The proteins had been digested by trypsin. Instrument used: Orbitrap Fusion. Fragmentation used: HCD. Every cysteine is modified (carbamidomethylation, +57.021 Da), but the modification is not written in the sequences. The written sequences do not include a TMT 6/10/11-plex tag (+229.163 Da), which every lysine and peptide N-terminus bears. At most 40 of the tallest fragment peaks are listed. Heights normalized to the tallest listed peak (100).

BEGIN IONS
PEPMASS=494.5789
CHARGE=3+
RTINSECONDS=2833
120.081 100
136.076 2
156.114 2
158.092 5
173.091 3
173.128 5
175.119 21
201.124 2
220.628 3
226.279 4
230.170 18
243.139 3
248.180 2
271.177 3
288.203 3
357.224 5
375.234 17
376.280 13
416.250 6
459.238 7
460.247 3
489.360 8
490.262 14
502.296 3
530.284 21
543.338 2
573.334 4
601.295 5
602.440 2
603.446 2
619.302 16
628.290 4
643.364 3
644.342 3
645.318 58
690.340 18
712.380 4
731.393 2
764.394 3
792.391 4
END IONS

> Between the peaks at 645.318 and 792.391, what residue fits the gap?
Measured gap 147.073 versus residue mass 147.068: a match to phenylalanine (F).

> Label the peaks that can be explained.
120.081 immonium F; 645.318 b3; 175.119 y1; 230.170 whole tag; 690.340 y6; 375.234 y3; 619.302 y5; 490.262 y4; 416.250 b1; 158.092 y1-NH3; 357.224 y3-H2O; 601.295 y5-H2O; 173.128 int SL-CO; 792.391 b4; 628.290 b3-NH3; 271.177 y2-NH3; 288.203 y2; 764.394 a4; 502.296 a2; 201.124 int SL

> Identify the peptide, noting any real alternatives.
WNDFAEDSLR [99%]